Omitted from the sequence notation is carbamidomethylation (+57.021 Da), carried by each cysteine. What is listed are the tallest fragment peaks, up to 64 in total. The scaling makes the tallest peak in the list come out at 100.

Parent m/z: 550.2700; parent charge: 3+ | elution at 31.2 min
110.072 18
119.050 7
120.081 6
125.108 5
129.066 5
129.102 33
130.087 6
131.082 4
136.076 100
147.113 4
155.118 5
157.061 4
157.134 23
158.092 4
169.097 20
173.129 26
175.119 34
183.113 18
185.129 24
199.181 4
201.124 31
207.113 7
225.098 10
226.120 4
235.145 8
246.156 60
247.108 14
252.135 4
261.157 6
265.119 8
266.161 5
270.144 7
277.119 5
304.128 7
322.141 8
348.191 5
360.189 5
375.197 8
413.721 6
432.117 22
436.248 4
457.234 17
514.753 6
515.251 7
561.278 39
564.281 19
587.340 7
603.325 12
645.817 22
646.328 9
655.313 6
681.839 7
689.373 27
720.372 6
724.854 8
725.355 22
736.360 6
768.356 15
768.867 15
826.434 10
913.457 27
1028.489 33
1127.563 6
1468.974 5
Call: LSSAYVDSHKWEAR
ID confidence: 90%
Formula: C73H109N21O23
Explained intensity: 64%
Residues whose order the peaks leave open: S3-A4
Fragment assignments: 136.076 = imm. Y, 246.156 = y2, 561.278 = y4, 175.119 = y1, 1028.489 = y8, 201.124 = b2, 913.457 = y7, 689.373 = y5, 173.129 = a2, 645.817 = y10^2, 564.281 = y9^2, 110.072 = imm. H, 183.113 = b2-H2O, 457.234 = y7^2, 768.356 = y13^2, 225.098 = internal SH, 826.434 = y6, 322.141 = internal SAY, 724.854 = y12^2, 375.197 = y3, 270.144 = b3-H2O, 304.128 = internal SAY-H2O, 515.251 = y8^2 iso1, 1127.563 = y9, 736.360 = b7, 413.721 = y6^2, 514.753 = y8^2, 266.161 = internal HK, 158.092 = y1-NH3

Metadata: Organism of origin: Homo sapiens. The peptide ions were fragmented by HCD.